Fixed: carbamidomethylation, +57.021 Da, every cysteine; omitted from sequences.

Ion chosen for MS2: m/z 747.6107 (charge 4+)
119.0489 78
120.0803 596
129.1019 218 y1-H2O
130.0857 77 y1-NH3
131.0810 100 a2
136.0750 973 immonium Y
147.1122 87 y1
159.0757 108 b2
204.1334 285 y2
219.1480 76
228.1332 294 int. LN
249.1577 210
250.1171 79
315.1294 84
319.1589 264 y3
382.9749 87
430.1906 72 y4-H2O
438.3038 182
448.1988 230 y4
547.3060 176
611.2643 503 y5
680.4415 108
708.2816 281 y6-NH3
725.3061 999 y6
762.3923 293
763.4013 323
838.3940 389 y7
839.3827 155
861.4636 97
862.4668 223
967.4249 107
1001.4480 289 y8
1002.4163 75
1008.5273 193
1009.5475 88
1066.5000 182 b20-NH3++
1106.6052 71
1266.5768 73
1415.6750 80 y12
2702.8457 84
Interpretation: SALGAEDNYTLVSHLIATEYLNYEDGK via the M+1 peak
Estimated confidence: 90%
Elemental formula: C132H200N32O47 | Monoisotopic mass: 2985.4244 Da | Matched intensity: 61% | Backbone bonds with an ion: 10 of 26 | Species: Homo sapiens | Observed mass: 2986.414 Da (M+1 peak) | Stretches of unproven order: S1-A2, L3-L15, I16-E19

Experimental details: Derived from Homo sapiens. Acquired with HCD fragmentation.